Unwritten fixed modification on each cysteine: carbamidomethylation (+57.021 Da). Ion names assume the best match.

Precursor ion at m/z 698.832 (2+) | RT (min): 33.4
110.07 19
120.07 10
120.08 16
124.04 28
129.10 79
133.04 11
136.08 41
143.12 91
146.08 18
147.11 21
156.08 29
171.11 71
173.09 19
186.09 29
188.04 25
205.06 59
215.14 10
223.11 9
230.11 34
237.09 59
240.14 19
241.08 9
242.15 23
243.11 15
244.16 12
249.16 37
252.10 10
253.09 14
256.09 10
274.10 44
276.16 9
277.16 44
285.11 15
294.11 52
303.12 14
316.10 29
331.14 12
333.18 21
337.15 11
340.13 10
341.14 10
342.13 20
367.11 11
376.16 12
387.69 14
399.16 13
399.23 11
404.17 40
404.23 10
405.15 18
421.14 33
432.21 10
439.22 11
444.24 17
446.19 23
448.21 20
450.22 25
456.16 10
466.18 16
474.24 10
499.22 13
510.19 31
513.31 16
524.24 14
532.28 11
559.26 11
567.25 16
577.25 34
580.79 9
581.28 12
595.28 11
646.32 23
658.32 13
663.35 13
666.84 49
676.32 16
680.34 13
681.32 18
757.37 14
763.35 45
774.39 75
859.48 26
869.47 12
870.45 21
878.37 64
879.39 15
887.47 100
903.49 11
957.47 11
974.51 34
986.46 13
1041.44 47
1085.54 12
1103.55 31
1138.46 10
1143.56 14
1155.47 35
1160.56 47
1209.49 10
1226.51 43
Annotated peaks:
F immonium: 120.08
y2-CH4SO: 173.09
int(AGG): 186.09
y3-CH4SO: 230.11
y2: 237.09
int(GAN): 243.11
int(SEG-H2O): 256.09
int(SEG): 274.10
y3: 294.11
b8++: 387.69
b4: 404.23
int(SEGM(+15.99)): 421.14
b9++: 444.24
y5-CH4SO: 446.19
y5: 510.19
b6: 532.28
b12++: 580.79
b7: 646.32
b8-NH3: 757.37
b8: 774.39
a9: 859.48
b9-H2O: 869.47
b9-NH3: 870.45
b9: 887.47
b10-NH3: 957.47
b10: 974.51
y11-CH4SO: 986.46
b11-H2O: 1085.54
b11: 1103.55
b12-NH3: 1143.56
b12: 1160.56
Candidates:
- KFAGGANQISEGM(+15.99)A, 99%
Modifications: oxidation on M13; Molecular formula: C58H93N17O21S; Calculated monoisotopic mass: 1395.6453 Da; Explained intensity: 35%; Bond coverage: 8 of 13; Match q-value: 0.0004; Neutral mass: 1395.649 Da; Order taken from the database: K1-G4, G5-A6, M13-A14

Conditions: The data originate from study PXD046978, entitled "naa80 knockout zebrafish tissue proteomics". The sample was sourced from Danio rerio. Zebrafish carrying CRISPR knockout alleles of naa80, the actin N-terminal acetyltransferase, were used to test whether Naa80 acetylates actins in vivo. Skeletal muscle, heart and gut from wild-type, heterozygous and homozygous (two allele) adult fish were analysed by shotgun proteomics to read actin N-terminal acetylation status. The sample: material: gut; genotype: wild type. Proteolysis was carried out with trypsin. The instrument in this experiment was Orbitrap Exploris 480; ions were fragmented by HCD.